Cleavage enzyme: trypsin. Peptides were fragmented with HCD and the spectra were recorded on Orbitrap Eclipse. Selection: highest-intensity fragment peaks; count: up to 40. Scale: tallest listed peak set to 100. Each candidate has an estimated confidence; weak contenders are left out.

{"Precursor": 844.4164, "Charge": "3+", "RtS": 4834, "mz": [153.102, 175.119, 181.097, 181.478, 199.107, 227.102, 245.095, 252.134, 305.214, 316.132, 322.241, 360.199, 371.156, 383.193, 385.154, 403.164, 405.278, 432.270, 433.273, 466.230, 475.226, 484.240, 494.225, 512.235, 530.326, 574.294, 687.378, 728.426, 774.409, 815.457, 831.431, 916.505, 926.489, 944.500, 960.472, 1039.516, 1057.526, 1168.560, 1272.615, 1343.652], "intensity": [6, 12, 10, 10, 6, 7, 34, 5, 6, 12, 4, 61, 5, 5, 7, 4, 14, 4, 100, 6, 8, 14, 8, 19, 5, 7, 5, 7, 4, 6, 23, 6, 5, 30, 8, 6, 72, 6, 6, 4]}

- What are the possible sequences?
  - [TMTpro]-QPPTSEPM[Oxidation]ASQPEGSLVDGQR (confidence 0.99)

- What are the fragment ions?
  175.119 (y1) | 360.199 (y3) | 475.226 (y4) | 574.294 (y5) | 687.378 (y6) | 774.409 (y7) | 831.431 (y8) | 960.472 (y9) | 1057.526 (y10) | 1272.615 (y12) | 1343.652 (y13) | 433.273 (b1) | 530.326 (b2) | 728.426 (b4) | 815.457 (b5) | 944.500 (b6) | 1039.516 (y10-H2O) | 1168.560 (y11-NH3) | 926.489 (b6-H2O) | 405.278 (a1) | 916.505 (a6) | 181.097 (int PT-H2O) | 199.107 (int PT) | 227.102 (int EP) | 245.095 (int PM[Oxidation]) | 316.132 (int PM[Oxidation]A) | 371.156 (int PEGS) | 383.193 (int PPTS) | 403.164 (int PM[Oxidation]AS) | 484.240 (int PEGSL) | 512.235 (int PPTSE) | 305.214 (tag ion)

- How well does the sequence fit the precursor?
  Using the theoretical m/z of 844.4171, one obtains an error of -0.8 ppm.

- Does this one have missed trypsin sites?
  Zero.

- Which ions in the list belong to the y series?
  y1, y3, y4, y5, y6, y7, y8, y9, y10, y12 and y13.